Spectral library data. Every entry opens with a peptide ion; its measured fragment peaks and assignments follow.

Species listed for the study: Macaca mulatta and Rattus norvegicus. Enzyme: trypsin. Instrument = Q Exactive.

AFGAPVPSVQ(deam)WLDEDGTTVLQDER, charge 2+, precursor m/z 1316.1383
219.111[10] (b2+)|266.148[10] (internal VPS-H2O)|276.132[34] (b3+)|284.158[9] (internal VPS)|304.159[35] (y2+)
319.174[12] (a4+)|347.169[17] (b4+)|396.220[10]|401.215[19]|412.216[19]
419.186[8] (y3+)|444.220[9] (b5+)|472.253[7]|515.294[16] (a6+)|543.289[19] (b6+)
547.242[15] (y4+)|598.294[10]|660.325[25] (y5+)|759.390[8] (y6+)|860.439[8] (y7+)
1018.509[37] (y9+)|1044.994[18] (y18++)|1133.533[11] (y10+)|1134.540[13] (y20-NH3++)|1262.584[15] (y11+)
1263.580[19] (y11+ iso1)|1377.600[19] (y12+)|1378.605[28] (y12+ iso1)|1490.694[24] (y13+)|1491.693[27] (y13+ iso1)
1676.769[20] (y14+)|1677.769[35] (y14+ iso1)|1787.822[15] (y15-H2O+)|1788.808[19]|1804.784[9]
1805.833[18] (y15+)|1904.899[8] (y16+)|2088.004[28]|2088.980[100] (y18+)|2285.107[13] (y20+)
Estimated confidence: 95%

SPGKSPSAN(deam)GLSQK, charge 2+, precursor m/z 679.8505
110.071[13]|129.102[81] (y1-H2O+)|130.086[16] (y1-NH3+)|133.043[7]|136.075[18]
147.113[24] (y1+)|157.097[25] (a2+)|175.118[28]|185.092[23] (b2+)|186.123[22]
201.123[23]|240.133[14]|242.113[8] (b3+)|257.161[8] (y2-H2O+)|258.144[13] (y2-NH3+)
267.107[5]|283.176[21] (internal PGK)|307.142[20]|341.216[6]|362.202[15] (y3+)
370.205[26] (b4+)|421.217[8]|438.230[5]|457.239[20] (b5+)|517.241[15]
521.255[7]|530.302[8]|532.305[20] (y5+)|565.768[100]|617.334[22]
692.369[5]|745.387[8]|873.458[16]|884.414[5] (b10+)|891.425[7]
892.438[8]|902.454[47] (y9+)|946.481[13]|989.485[50] (y10+)|1033.477[24]
Estimated confidence: 95%